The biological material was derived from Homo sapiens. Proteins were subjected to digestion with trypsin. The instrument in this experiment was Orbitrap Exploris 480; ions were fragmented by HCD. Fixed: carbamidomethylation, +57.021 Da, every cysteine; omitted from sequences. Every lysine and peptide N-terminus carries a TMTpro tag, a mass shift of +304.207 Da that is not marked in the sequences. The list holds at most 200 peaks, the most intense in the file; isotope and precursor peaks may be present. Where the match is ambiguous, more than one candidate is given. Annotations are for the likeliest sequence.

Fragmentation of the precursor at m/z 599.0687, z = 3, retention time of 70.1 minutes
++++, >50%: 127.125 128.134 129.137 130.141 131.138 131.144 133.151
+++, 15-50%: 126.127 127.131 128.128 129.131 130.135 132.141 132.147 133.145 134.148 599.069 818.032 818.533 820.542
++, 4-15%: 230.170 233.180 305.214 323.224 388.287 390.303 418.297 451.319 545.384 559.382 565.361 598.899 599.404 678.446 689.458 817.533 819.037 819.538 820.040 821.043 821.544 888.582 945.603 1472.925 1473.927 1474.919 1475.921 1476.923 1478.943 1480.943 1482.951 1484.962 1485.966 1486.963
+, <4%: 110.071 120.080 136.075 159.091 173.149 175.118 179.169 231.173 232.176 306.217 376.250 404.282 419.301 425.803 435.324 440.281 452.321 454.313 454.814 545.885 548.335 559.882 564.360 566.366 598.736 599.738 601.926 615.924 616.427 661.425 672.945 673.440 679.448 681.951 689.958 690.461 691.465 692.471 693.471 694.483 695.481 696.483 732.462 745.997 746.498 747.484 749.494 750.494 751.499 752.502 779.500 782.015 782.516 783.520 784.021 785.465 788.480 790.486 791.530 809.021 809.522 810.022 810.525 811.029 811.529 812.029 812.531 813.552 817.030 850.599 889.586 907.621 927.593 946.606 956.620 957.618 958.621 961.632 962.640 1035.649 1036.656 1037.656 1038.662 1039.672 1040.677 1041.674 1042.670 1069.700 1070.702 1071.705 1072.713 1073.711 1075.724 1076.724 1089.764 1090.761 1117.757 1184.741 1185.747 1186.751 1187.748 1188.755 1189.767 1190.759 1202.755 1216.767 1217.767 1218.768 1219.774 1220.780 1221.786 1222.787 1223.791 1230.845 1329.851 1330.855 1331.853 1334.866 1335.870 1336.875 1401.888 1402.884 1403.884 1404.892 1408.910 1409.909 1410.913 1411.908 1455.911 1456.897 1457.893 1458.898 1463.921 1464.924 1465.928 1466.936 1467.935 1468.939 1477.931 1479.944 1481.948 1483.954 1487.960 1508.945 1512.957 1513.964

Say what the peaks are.
mz,ion
451.32,y1+ +K
565.36,y2+ +N
678.45,y3+ +L
791.53,y4+ +L
888.58,y5+ +P
945.60,y6+ +G
689.46,y7++ +K
418.30,b1+ +L
850.60,b2+ +K
425.80,b2++
907.62,b3+ +G
454.31,b3++
1117.76,b5+ +PL
559.38,b5++
1230.85,b6+ +L
615.92,b6++
672.95,b7++ +N
548.34,y2-NH3+
661.43,y3-NH3+
390.30,a1+
1089.76,a5+
599.07,precursor+++
305.21,tag ion
126.13,reporter
127.13,reporter
127.13,reporter
128.13,reporter
128.13,reporter
129.13,reporter
129.14,reporter
130.14,reporter
130.14,reporter
131.14,reporter
131.14,reporter
132.14,reporter
132.15,reporter
133.15,reporter
133.15,reporter
134.15,reporter
306.22,tag ion isotope
419.30,b1+ isotope
452.32,y1+ isotope
454.81,b3++ isotope
559.88,b5++ isotope
566.37,y2+ isotope
599.40,precursor+++ isotope
599.74,precursor+++ 2nd isotope
616.43,b6++ isotope
679.45,y3+ isotope
689.96,y7++ isotope
690.46,y7++ 2nd isotope
889.59,y5+ isotope
946.61,y6+ isotope
1090.76,a5+ isotope

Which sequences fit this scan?
LKGPLLNK
How sure: 99%

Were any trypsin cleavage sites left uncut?
The peptide has 1, after K2.